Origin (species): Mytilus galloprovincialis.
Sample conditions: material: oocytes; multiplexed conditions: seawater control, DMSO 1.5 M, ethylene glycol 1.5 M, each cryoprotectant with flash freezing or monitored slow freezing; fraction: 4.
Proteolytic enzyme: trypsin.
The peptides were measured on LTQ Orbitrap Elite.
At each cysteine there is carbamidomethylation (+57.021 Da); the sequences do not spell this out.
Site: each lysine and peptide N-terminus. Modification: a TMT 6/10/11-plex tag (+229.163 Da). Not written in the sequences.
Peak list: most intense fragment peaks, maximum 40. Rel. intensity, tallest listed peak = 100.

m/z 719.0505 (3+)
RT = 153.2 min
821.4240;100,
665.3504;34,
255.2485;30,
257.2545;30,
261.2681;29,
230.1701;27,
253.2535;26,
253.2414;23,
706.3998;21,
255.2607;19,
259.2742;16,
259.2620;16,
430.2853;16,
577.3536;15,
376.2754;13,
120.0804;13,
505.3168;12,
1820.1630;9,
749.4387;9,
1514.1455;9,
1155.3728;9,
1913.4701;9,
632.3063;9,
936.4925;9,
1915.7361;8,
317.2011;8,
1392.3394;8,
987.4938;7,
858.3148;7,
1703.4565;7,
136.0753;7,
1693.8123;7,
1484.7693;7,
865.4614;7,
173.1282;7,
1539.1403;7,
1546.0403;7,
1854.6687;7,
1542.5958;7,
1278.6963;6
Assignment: SLFEDPSTLASICEK
Confidence in the match: very strong
Could also be: nothing close
Modifications: only the fixed ones
Calculated mass: 2154.1284 Da
Explained intensity: 46%
Protein: Exportin-2 (MGAL_10B051738, A0A8B6FRK3)
Residues: 333-347
Organism: Mytilus galloprovincialis
Fragment assignments: y1 376.2754; y2 505.3168; y3 665.3504; y5 865.4614; y6 936.4925; b1 317.2011; b2 430.2853; b3 577.3536; b4 706.3998; b5 821.4240; b7-H2O 987.4938; Imm-F 120.0804; whole tag 230.1701